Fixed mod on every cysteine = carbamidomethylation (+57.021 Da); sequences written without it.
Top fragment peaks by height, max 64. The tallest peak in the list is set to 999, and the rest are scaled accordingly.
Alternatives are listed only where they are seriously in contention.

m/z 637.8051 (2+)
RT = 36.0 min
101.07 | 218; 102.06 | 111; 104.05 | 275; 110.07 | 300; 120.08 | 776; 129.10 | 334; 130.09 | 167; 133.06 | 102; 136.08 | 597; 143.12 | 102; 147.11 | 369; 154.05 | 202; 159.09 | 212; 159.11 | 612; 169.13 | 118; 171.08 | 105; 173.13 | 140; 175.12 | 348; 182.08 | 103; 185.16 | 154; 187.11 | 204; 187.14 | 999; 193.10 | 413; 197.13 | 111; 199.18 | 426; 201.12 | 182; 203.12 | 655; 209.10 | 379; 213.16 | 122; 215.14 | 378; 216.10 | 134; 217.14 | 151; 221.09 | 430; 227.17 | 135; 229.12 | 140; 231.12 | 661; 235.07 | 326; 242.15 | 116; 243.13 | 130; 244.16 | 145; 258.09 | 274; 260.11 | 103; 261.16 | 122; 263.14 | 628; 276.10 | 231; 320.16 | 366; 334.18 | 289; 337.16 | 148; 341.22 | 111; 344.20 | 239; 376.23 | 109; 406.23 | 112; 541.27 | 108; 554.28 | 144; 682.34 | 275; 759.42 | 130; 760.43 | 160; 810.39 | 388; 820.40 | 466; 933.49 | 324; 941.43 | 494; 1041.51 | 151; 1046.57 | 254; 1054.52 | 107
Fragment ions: 175.12 = y1 +R; 554.28 = y4 +TMF; 682.34 = y5 +Q; 810.39 = y6 +Q; 941.43 = y7 +M; 1054.52 = y8 +I; 221.09 = b2 +GY; 334.18 = b3 +I; 193.10 = a2; 101.07 = imm(Q); 104.05 = imm(M); 120.08 = imm(F); 136.08 = imm(Y)
Potential peptides:
* GYIMQQTMFR (prob. 0.99)
Calculated monoisotopic mass: 1273.5947 Da; Matched intensity: 27%; Backbone bonds with an ion: 6 of 9; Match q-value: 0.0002; Observed mass: 1273.596 Da

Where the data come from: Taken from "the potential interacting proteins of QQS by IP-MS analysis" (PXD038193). The sample was sourced from Arabidopsis thaliana. Sample details: material: anthers; time: flower stage 12-15; genotype: wild type; extract: anti-FLAG immunoprecipitation. The protease used was trypsin. Precursors were fragmented using HCD; instrument: LTQ.